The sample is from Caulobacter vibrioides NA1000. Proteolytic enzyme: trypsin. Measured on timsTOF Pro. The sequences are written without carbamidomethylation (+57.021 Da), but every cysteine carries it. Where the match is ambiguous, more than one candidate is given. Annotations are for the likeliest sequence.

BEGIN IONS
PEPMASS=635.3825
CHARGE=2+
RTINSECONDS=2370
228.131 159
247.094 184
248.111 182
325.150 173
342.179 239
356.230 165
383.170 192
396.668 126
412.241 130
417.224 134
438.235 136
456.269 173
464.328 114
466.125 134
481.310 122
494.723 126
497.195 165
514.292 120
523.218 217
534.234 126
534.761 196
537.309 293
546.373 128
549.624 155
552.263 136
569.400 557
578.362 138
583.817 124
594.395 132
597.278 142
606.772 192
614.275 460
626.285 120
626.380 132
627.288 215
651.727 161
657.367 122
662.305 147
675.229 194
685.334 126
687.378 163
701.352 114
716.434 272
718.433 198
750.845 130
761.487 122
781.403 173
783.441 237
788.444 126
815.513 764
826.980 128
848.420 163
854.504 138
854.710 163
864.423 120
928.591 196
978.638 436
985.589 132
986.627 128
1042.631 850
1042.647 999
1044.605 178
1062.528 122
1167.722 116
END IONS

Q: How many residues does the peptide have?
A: It contains 12 residues.

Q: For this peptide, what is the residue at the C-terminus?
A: Lysine, written K.

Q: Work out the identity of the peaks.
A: 569.400 y5, 716.434 y6 +M(ox), 815.513 y7 +V, 928.591 y8 +L, 1042.631 y10 +GG, 578.362 y11^2 +I, 228.131 b2 +NI, 342.179 b4 +GG, 701.352 b7 +LVM(ox), 978.638 y10-64, 325.150 b4-17, 438.235 b5-17, 537.309 b6-17, 781.403 b8-17, 626.380 parent-18^2

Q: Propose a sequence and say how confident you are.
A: NIGGLVM(ox)PVILK
Posterior probability: 0.99